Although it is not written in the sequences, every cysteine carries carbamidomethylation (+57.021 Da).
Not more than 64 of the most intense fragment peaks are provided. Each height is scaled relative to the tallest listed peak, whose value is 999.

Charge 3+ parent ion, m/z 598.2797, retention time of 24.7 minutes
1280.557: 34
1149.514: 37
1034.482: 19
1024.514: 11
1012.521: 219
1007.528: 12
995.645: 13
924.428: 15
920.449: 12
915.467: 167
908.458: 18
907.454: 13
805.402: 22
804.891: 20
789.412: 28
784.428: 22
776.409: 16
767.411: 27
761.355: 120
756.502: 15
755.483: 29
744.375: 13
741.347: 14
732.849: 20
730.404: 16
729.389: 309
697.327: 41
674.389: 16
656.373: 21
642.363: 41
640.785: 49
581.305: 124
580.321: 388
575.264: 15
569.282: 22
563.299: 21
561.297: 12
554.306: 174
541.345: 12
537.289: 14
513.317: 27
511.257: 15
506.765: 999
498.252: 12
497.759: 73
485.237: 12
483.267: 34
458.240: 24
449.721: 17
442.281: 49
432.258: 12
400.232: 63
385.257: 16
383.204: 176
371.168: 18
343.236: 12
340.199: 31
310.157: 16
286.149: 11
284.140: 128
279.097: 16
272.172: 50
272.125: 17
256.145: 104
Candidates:
  DGVGAIMDNMDLEREK, 90%
PTMs: none; Chemical formula: C72H121N21O28S2; Calculated monoisotopic mass: 1791.8131 Da; Cleavages seen: 11 of 15; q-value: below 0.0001; Species: Myxococcus xanthus; Residues the ladder does not order: D1-V3, R14-K16
Peak identities: 272.125 = b3, 432.258 = y3, 561.297 = y4, 575.264 = y9²⁺, 640.785 = y10²⁺, 656.373 = y5-H2O, 674.389 = y5, 697.327 = y11²⁺, 732.849 = y12²⁺, 761.355 = y13²⁺, 789.412 = y6, 920.449 = y7, 1034.482 = y8, 1149.514 = y9, 1280.557 = y10

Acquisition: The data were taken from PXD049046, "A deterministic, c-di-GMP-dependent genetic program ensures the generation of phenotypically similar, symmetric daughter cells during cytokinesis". This sample is of Myxococcus xanthus origin. The enzyme used for digestion was trypsin. Peptides were fragmented with HCD and the spectra were recorded on Orbitrap Exploris 480.